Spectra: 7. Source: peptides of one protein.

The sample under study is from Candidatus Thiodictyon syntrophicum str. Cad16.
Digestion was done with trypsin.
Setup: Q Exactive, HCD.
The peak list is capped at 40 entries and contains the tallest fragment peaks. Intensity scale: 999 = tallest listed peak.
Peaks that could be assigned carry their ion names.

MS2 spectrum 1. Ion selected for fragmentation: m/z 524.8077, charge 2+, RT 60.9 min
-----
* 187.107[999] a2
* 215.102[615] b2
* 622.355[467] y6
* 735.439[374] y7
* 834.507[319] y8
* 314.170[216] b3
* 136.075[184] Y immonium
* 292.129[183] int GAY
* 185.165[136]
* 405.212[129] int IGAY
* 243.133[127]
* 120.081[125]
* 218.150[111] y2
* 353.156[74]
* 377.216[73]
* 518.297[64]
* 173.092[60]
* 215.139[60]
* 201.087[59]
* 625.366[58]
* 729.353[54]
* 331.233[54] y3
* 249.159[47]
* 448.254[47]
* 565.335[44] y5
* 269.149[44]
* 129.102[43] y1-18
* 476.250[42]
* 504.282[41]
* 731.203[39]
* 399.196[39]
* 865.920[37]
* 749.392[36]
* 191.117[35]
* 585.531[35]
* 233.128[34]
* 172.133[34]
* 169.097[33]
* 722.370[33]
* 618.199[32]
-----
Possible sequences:
1. DVVIGAYIAK (99%)

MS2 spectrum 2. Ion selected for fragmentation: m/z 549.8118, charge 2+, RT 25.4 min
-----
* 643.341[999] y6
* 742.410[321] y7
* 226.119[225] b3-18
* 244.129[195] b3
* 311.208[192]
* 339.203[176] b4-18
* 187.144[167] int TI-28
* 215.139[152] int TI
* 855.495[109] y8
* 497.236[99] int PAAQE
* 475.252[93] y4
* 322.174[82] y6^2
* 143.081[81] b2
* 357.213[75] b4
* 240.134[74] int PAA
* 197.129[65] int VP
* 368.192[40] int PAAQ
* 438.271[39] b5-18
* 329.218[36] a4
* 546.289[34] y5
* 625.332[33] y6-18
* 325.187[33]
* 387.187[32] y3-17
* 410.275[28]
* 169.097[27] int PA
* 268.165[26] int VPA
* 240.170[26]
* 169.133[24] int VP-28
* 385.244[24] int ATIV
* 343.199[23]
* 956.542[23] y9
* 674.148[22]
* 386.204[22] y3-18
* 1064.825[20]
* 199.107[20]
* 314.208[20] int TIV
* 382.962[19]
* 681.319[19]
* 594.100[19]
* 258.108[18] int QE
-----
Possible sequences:
1. AATIVPAAQEK (99%)

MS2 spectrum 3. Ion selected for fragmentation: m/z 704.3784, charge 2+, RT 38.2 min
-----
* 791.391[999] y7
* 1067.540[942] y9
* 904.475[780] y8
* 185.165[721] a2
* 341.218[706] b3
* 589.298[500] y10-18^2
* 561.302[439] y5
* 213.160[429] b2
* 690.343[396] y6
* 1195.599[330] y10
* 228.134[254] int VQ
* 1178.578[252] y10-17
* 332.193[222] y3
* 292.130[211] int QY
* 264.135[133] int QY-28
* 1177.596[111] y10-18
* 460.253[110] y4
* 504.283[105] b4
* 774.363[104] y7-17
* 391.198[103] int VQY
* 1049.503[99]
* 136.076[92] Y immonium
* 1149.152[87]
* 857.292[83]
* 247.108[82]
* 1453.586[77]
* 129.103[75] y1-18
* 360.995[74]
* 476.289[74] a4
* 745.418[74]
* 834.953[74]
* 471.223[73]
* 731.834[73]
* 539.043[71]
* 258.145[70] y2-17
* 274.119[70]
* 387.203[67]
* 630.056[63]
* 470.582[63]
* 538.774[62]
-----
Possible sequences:
1. IVQYLTETQGQK (99%)

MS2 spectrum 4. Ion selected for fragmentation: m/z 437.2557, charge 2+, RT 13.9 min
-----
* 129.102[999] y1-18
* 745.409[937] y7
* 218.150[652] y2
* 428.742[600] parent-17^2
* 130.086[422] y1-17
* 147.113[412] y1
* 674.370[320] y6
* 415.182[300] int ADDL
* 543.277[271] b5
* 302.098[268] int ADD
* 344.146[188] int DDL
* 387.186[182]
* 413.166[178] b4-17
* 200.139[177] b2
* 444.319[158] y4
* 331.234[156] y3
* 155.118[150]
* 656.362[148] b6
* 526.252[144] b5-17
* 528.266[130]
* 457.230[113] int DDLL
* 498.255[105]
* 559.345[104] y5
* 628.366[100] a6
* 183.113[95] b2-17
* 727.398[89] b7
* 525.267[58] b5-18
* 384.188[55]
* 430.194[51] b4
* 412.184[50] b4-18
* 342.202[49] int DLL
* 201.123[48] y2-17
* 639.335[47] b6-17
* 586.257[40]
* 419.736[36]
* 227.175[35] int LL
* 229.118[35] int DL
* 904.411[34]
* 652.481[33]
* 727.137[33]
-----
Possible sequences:
1. KADDLLAK (99%)

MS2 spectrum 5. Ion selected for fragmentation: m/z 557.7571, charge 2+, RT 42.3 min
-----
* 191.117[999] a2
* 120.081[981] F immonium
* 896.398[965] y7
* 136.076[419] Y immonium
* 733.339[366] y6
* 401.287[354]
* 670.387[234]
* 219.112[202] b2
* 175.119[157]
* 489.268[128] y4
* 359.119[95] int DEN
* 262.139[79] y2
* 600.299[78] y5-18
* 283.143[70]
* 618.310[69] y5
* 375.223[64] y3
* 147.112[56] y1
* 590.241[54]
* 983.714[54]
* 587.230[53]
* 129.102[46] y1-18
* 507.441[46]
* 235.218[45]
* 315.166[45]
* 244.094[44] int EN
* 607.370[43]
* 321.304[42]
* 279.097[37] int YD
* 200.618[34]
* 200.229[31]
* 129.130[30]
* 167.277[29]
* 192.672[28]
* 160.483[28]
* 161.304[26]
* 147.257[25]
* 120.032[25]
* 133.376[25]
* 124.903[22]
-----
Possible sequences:
1. AFYDENLDK (99%)

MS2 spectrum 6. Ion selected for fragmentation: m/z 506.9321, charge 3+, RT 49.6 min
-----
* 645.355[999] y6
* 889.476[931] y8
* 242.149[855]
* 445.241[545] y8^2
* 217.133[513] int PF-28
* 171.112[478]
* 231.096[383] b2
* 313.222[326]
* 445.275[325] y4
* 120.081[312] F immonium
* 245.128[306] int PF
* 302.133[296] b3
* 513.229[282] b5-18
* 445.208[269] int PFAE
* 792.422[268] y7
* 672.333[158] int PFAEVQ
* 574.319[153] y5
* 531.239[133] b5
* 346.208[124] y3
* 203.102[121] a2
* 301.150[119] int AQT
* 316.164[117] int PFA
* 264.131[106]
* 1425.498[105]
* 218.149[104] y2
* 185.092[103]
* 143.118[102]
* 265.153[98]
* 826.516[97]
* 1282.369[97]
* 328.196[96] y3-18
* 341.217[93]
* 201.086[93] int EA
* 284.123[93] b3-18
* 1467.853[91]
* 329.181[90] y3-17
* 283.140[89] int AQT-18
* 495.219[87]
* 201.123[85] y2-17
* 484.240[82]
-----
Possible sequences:
1. TEAQTVPFAEVQAK (99%)

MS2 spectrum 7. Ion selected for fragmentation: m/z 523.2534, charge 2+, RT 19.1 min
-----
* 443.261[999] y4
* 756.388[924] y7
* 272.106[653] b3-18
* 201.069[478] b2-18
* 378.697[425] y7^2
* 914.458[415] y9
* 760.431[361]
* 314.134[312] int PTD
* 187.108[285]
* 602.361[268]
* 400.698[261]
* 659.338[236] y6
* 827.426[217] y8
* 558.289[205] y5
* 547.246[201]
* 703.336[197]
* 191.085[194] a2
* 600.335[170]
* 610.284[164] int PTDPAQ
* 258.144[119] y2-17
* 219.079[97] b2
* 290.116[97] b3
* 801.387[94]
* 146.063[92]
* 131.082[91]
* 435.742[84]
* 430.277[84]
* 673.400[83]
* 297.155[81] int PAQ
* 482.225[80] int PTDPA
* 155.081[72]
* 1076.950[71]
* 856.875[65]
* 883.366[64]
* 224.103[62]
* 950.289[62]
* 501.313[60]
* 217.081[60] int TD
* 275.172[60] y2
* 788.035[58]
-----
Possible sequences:
1. MSAPTDPAQK (99%)

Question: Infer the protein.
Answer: peptidylprolyl isomerase (THSYN_23070, A0A2K8UH35).

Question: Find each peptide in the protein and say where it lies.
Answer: MSAPTDPAQK (77-86), DVVIGAYIAK (157-166), AFYDENLDK (181-189), KADDLLAK (220-227), TEAQTVPFAEVQAK (296-309), IVQYLTETQGQK (310-321), AATIVPAAQEK (333-343).

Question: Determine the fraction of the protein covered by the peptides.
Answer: The protein has 343 residues and they cover 74 of them (22%).